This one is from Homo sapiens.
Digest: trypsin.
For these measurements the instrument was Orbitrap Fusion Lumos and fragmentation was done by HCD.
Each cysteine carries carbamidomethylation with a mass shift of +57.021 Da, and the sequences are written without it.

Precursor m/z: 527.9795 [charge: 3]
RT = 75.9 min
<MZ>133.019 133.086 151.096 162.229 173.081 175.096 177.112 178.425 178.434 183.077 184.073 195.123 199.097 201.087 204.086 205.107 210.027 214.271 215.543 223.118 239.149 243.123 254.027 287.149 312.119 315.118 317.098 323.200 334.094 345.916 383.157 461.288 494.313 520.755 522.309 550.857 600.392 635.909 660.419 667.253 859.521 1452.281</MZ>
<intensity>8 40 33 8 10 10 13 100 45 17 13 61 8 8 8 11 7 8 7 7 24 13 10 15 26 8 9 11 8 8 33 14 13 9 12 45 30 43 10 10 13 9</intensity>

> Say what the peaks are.
y5^2 323.20, y7 +TL 859.52, y8^2 +K 494.31, y9^2 +L 550.86, y10^2 +V 600.39, y11^2 +A 635.91, b2 +(-17.03)-QA 183.08, b3 +E 312.12, b4 +A 383.16

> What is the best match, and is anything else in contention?
(-17.03)-QAEAVLKTLQELKK
Confidence in the match: firm

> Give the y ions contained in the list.
y5, y7, y8, y9, y10 and y11.